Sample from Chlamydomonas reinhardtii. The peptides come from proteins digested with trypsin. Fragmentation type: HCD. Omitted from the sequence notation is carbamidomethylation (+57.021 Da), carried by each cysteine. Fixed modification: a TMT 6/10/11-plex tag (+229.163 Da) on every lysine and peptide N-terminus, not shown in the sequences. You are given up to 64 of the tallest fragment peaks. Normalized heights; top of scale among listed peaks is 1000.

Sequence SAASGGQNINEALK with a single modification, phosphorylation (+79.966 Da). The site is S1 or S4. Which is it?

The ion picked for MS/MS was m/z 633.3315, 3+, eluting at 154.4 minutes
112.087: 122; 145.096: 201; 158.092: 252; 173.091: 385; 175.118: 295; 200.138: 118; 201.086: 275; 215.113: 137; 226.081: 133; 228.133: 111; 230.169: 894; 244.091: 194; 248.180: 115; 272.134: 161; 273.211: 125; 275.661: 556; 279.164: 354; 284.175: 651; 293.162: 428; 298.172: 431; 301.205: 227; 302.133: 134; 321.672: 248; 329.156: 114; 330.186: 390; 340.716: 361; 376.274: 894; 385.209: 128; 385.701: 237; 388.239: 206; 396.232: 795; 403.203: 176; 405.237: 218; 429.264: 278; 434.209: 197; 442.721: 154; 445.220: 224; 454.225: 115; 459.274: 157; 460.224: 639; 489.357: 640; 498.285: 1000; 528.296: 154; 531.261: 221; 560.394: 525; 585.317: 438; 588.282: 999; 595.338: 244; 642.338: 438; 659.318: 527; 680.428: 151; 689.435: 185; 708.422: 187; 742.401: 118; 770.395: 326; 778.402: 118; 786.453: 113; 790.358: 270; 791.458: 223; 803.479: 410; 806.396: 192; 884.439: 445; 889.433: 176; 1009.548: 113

Agreement with b2 at 388.239 and b3 at 459.274 is found for S4 but not for S1. The residue carrying it is S4: SAAS[+79.9663]GGQNINEALK.

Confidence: 0.99
Fragment ions: 230.17 = tag ion, 376.27 = y1, 489.36 = y2, 560.39 = y3, 884.44 = b8-98, 585.32 = b5-98, 642.34 = b6-98, 803.48 = y5, 770.40 = b7-98, 388.24 = b2, 689.44 = y4, 459.27 = b3, 528.30 = b4-98, 742.40 = y13-98^2+, 786.45 = y5-17